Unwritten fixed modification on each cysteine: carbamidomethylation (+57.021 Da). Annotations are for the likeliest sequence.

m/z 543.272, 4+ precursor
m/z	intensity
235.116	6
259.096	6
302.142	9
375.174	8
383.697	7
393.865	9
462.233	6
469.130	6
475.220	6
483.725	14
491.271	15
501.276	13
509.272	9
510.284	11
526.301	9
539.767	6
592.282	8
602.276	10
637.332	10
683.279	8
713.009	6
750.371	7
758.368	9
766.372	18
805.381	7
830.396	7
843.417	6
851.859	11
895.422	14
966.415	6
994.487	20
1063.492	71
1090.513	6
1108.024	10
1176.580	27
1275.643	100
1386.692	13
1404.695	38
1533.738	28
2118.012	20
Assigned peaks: 1275.643 -> y10, 1063.492 -> y8, 1404.695 -> y11, 1533.738 -> y12, 1176.580 -> y9, 994.487 -> b7, 766.372 -> b5, 491.271 -> b3-H2O, 483.725 -> y7 2+, 895.422 -> b6, 1386.692 -> y11-H2O, 637.332 -> b4, 758.368 -> y12-H2O 2+, 509.272 -> b3, 375.174 -> b5-NH3 2+, 383.697 -> b5 2+, 475.220 -> y7-NH3 2+, 235.116 -> int. PH, 462.233 -> y3
Candidate peptides:
1. K(hib)FFQEEVIPHHTEWEK, 85%
2. other, 15%
Molecular formula: C102H144N24O29 | Calculated mass: 2169.0531 Da | Share of listed intensity explained: 70% | Bond coverage: 8 of 15 | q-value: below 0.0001 | Neutral mass: 2169.059 Da

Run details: organism=Mus musculus. The sample: material: kidney. Enzyme used for proteolysis: trypsin. Instrument used: timsTOF Pro. The peak lists were processed by MaxQuant, which moves fragments of known charge to their 1+ m/z.